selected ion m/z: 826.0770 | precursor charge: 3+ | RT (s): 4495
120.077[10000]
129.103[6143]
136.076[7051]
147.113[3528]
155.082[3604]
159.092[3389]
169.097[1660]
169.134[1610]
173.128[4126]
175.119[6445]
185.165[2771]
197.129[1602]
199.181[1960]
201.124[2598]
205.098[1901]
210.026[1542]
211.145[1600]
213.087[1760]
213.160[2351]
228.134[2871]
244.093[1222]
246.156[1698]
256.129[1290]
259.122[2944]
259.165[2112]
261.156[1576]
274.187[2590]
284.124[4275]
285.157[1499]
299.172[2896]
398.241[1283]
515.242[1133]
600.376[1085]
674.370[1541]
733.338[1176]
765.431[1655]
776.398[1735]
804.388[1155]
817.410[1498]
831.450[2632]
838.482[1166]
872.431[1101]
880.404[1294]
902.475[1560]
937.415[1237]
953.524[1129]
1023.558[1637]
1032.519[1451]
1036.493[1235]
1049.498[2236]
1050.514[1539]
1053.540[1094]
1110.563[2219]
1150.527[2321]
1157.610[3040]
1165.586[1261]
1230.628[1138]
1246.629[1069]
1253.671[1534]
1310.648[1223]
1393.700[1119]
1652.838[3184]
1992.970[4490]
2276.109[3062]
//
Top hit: SLPGEPFN[+0.9840]GRDWSLTTVDLENK 45%
Identified fragments: 129.10 is y1-H2O, 147.11 is y1, 159.09 is W immonium, 173.13 is a2, 201.12 is b2, 261.16 is y2, 817.41 is y14²⁺, 1992.97 is y17, 2276.11 is y20

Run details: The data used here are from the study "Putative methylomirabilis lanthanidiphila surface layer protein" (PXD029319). The sample was obtained from Candidatus Methylomirabilis lanthanidiphila. Experimental condition: material: enriched S-layer patches from bioreactor enrichment culture; medium: nitrite mineral medium with methane; extract: S-layer enrichment (SDS boiling, ultracentrifugation). Cleavage enzyme: trypsin. Instrument used: Q Exactive.